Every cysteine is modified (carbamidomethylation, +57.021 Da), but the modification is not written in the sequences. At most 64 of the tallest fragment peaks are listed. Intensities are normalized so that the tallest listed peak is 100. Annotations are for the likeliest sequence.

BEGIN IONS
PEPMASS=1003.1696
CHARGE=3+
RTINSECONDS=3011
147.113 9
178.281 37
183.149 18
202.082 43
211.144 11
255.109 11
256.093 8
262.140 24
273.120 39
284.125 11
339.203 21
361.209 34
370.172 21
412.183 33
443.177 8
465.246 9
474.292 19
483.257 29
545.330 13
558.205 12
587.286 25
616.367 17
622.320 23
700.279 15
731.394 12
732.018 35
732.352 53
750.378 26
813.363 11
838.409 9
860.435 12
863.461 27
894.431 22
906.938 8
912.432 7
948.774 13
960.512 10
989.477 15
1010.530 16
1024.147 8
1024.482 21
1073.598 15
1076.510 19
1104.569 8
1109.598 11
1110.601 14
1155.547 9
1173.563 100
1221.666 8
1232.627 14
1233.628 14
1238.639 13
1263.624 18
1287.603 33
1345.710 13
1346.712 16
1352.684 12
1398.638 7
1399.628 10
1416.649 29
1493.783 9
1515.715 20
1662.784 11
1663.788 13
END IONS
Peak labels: y1 at 147.11, int(PL-CO) at 183.15, b2 at 202.08, int(PL) at 211.14, b3-H2O at 255.11, b3-NH3 at 256.09, y2 at 262.14, b3 at 273.12, int(PGE) at 284.13, int(QPL) at 339.20, y3 at 361.21, b4 at 370.17, int(PGEQ) at 412.18, int(PSEE) at 443.18, b5-H2O at 465.25, y4 at 474.29, b5 at 483.26, y5 at 545.33, int(PSEED) at 558.21, y11²⁺ at 587.29, y6 at 616.37, int(PLPGEQ) at 622.32, y7 at 731.39, y8 at 860.44, b9 at 894.43, y9 at 989.48, y10 at 1076.51, b11 at 1104.57, y11-H2O at 1155.55, y11 at 1173.56, b12 at 1232.63, b12+i at 1233.63, y12 at 1287.60, b13 at 1345.71, b13+i at 1346.71, y13-H2O at 1398.64, y13-NH3 at 1399.63, y13 at 1416.65, y14 at 1515.72, y15 at 1662.78, y15+i at 1663.79
Best hit: NSAPLPGEQPLQLFVENPSEEDAAIVDK (99%)
Modifications: none | Precursor error: +1.6 ppm | Share of listed intensity explained: 67% | Organism: Homo sapiens | Order not shown by the fragments: N1-S2, P6-Q9, P10-L11

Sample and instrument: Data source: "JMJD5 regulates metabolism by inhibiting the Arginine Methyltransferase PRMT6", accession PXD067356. The study covers Homo sapiens and Mus musculus. Experimental condition: genotype: JMJD5 catalytically dead mutant. Proteins were cut into peptides with trypsin. Fragmentation by HCD; spectra measured on Orbitrap Fusion Lumos.